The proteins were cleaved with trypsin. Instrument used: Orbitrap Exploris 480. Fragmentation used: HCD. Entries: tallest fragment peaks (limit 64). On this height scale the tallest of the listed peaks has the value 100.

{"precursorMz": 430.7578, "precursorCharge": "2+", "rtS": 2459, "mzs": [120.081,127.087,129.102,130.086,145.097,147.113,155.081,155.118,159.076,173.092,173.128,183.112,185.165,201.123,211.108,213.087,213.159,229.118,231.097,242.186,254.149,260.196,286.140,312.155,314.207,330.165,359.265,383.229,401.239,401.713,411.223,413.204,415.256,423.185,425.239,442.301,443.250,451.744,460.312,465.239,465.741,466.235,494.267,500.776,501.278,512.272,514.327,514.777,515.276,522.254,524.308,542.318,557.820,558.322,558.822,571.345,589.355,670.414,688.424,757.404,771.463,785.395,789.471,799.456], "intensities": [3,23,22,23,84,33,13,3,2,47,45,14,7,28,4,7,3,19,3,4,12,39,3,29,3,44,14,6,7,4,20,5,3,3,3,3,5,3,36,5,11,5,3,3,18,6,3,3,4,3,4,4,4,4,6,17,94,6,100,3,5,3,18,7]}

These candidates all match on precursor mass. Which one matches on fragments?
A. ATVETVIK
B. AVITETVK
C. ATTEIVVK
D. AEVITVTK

The answer is A. Series b and y, matched ions: 8 for A, 2 for B, 4 for C and 2 for D.

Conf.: 99%
Interpreted peaks: {"y1-H2O": 129.102, "y1-NH3": 130.086, "a2": 145.097, "y1": 147.113, "b2-H2O": 155.081, "b2": 173.092, "int(TV-CO)": 173.128, "int(TV-H2O)": 183.112, "int(VI-CO)": 185.165, "int(TV)": 201.123, "int(VE-H2O)": 211.108, "int(ET-H2O)": 213.087, "int(VI)": 213.159, "int(VE)": 229.118, "int(ET)": 231.097, "y2-H2O": 242.186, "b3-H2O": 254.149, "y2": 260.196, "int(TVE-H2O)": 312.155, "int(TVI)": 314.207, "int(TVE)": 330.165, "y3": 359.265, "y4-H2O": 442.301, "int(ETVI)": 443.250, "y4": 460.312, "y5-H2O": 571.345, "y5": 589.355, "y6-H2O": 670.414, "y6": 688.424, "y7-H2O": 771.463, "y7": 789.471}